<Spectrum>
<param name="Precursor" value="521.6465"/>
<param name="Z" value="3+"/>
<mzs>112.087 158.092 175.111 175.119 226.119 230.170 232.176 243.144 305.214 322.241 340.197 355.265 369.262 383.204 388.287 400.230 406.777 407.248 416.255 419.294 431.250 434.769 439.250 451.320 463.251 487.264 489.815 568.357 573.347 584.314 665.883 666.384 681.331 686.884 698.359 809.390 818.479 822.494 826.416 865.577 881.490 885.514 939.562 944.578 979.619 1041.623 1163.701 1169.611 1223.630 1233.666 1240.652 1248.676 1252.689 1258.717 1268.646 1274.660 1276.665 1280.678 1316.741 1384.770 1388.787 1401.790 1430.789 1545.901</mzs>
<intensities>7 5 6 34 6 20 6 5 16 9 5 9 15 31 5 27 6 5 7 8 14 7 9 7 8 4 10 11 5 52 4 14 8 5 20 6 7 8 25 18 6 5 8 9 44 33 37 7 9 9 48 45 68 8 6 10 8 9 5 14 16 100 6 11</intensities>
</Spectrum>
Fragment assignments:
175.119: y1 +R
400.230: y4 +PGA
487.264: y5 +S
584.314: y6 +P
698.359: y7 +N
826.416: y8 +Q
369.262: b1++ +[TMTpro]-K[TMTpro]
865.577: b2 +Q
979.619: b3 +N
1163.701: b5 +PS
158.092: y1-NH3
383.204: y4-NH3
681.331: y7-NH3
809.390: y8-NH3
573.347: b5-H2O++
226.119: internal PGA
112.087: imm R-NH3
305.214: whole tag
Best candidate: [TMTpro]-K[TMTpro]QNPSPGAR
Probability correct: 0.99
Mods: a TMTpro tag on the N-terminus and a TMTpro tag on K1
Theoretical neutral mass: 1561.9186 Da
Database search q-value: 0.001
Protein match: Junctophilin-1 (Jph1, Q9ET80)
Protein positions: 486-494
Organism: Mus musculus

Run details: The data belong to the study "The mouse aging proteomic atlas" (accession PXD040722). organism=Mus musculus. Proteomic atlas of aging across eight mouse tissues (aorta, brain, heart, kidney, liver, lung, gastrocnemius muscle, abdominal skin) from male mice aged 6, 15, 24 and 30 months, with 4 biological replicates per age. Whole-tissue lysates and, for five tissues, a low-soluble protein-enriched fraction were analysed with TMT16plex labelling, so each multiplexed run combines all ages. Cleaved with trypsin. The spectra were recorded on Orbitrap Fusion Lumos.